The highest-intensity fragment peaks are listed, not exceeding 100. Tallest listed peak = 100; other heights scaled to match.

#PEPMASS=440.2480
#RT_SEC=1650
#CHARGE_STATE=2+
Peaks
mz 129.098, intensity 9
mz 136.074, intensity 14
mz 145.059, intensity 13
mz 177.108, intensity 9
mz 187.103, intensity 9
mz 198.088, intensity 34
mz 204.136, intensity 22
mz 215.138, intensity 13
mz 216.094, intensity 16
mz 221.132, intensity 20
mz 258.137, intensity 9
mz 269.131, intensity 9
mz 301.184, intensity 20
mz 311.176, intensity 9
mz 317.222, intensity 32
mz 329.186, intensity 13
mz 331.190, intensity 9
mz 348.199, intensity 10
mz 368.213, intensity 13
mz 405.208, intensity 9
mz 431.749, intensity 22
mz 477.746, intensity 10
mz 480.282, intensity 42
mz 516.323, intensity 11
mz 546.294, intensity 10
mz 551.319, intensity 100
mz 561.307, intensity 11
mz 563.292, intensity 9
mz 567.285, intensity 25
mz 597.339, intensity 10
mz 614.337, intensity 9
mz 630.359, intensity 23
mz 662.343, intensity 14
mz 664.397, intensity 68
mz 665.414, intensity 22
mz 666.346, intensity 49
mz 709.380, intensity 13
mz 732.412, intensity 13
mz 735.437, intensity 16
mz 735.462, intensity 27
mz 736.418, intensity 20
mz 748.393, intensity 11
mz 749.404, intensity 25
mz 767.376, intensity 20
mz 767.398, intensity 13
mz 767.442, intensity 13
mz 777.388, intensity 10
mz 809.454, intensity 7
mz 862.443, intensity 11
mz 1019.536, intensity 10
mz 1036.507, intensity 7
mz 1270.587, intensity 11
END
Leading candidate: SGLAAYVAK
Estimated confidence: 75%
Other candidates: SGALAYVAK (confidence 20%)
Neutral mass: 878.481 Da
Matched peaks (best match):
- Imm-Y, 136.074
- b2, 145.059
- b4-18, 311.176
- y3, 317.222
- b4, 329.186
- y4, 480.282
- y5, 551.319
- b6, 563.292
- b7, 662.343
- y7, 735.437

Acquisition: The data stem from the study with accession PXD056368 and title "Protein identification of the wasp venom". Descriptive proteome analysis of the venom of the wasp Vespa mandarinia, alongside peptidome and metabolome analyses, to catalogue venom proteins, toxic peptides and bioactive metabolites. This dataset has a single proteomics run and no comparison groups. Sample conditions: organism: Vespa mandarinia; material: venom sac (female wasp); extract: acetone-precipitated protein, SDS-PAGE in-gel tryptic digest. The peptides come from proteins digested with trypsin. The spectra were recorded on TripleTOF 5600+.